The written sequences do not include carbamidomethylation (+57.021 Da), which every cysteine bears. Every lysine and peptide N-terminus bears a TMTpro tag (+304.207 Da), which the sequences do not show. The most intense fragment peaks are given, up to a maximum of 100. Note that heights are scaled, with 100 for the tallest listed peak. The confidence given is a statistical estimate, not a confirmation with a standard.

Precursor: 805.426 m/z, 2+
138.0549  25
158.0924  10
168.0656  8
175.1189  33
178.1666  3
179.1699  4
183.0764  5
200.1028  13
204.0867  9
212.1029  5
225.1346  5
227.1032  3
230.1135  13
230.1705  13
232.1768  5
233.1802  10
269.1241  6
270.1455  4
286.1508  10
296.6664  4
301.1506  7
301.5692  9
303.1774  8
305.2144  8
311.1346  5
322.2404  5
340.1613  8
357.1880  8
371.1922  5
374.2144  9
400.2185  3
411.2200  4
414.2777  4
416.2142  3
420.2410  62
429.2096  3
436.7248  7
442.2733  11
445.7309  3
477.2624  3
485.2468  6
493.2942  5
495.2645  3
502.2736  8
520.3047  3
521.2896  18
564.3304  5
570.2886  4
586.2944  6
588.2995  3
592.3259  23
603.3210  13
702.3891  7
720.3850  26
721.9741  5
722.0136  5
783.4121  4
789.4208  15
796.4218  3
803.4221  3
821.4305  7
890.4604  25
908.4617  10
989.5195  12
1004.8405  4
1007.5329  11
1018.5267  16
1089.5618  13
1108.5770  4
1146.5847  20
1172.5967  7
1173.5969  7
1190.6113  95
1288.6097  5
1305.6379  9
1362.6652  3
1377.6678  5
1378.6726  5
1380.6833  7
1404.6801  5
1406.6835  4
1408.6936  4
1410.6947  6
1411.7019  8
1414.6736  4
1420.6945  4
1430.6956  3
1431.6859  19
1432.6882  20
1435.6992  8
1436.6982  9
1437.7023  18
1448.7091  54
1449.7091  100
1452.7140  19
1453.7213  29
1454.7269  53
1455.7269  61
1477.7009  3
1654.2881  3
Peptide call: DTAQTSVTQAQR, firm, 99%
Explained intensity: 44%; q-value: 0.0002; Taxon: Rattus norvegicus; Measured neutral mass: 1608.837 Da; Residues whose order the peaks leave open: none
Peak identities:
ion	m/z
y11	1190.6113
b1	420.2410
y1	175.1189
b4	720.3850
y8	890.4604
b3	592.3259
b2	521.2896
y9	1018.5267
y7	789.4208
y10	1089.5618
internal-AQ	200.1028
y5	603.3210
internal-QT	230.1135
b7-H2O	989.5195
b7	1007.5329
b6	908.4617
y2-NH3	286.1508
y1-NH3	158.0924
y3	374.2144
y4	502.2736
y2	303.1774
y3-NH3	357.1880
whole tag	305.2144
b5	821.4305
y6	702.3891
y11-H2O iso1	1173.5969
internal-TAQ	301.1506
y11-H2O	1172.5967
y4-NH3	485.2468
y5-NH3	586.2944
a3	564.3304
a2	493.2942
internal-QT-H2O	212.1029
b8	1108.5770
b5-H2O	803.4221
internal-VTQA	400.2185
precursor-H2O²⁺	796.4218
internal-TQAQ	429.2096
internal-QTSV	416.2142

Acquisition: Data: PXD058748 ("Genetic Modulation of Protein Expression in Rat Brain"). Taxon: Rattus norvegicus. Sample conditions: material: whole brain. Proteolysis was carried out with trypsin. Fragmentation: HCD; instrument: Orbitrap Fusion.